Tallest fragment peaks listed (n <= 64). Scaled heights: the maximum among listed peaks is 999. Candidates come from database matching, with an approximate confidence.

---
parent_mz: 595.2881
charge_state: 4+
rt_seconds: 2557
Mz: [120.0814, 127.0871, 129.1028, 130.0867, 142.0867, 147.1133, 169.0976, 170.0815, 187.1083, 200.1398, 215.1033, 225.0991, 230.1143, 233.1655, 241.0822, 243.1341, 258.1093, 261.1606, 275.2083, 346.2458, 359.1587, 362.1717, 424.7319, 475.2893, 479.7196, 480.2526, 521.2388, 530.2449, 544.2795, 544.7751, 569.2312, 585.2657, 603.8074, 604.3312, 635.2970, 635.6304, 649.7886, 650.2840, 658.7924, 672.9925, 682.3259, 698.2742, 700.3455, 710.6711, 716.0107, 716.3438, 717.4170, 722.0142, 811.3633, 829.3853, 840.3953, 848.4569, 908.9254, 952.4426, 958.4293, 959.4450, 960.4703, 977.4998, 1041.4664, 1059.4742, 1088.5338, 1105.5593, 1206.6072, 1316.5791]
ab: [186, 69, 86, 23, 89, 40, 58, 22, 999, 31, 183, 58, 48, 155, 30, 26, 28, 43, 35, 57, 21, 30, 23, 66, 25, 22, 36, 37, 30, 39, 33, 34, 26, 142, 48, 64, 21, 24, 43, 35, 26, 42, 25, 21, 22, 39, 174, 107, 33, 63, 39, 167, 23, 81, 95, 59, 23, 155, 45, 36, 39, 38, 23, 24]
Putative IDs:
1. DVFISHSQEETQEMLEEAKK (confidence 0.99)
Molecular formula: C101H160N26O38S
Error: +5.3 ppm
Intensity explained: 76%
Source protein: Prefoldin subunit 4 (PFDN4, Q9NQP4)
Position in protein: 73-92
Precursor neutral mass: 2377.123 Da
Annotated peaks: {"147.1133": "y_1", "275.2083": "y_2", "346.2458": "y_3", "475.2893": "y_4", "604.3312": "y_5", "717.4170": "y_6", "848.4569": "y_7", "424.7319": "y_7++", "977.4998": "y_8", "1105.5593": "y_9", "1206.6072": "y_10", "603.8074": "y_10++", "840.3953": "y_14++", "908.9254": "y_15++", "952.4426": "y_16++", "635.2970": "y_16+++", "672.9925": "y_17+++", "722.0142": "y_18+++", "215.1033": "b_2", "362.1717": "b_3", "129.1028": "y_1-H2O", "130.0867": "y_1-NH3", "960.4703": "y_8-NH3", "480.2526": "y_8-H2O++", "1088.5338": "y_9-NH3", "544.7751": "y_9-NH3++", "544.2795": "b_5-H2O", "187.1083": "a_2", "200.1398": "int(AK)", "225.0991": "int(SH)", "230.1143": "int(TQ)", "233.1655": "int(FI-CO)", "243.1341": "int(LE)", "258.1093": "int(QE)", "261.1606": "int(FI)", "359.1587": "int(ETQ)", "120.0814": "imm(F)", "635.6304": "y_16+++ isotope"}

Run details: Sample organism: Homo sapiens. Fragmentation = HCD.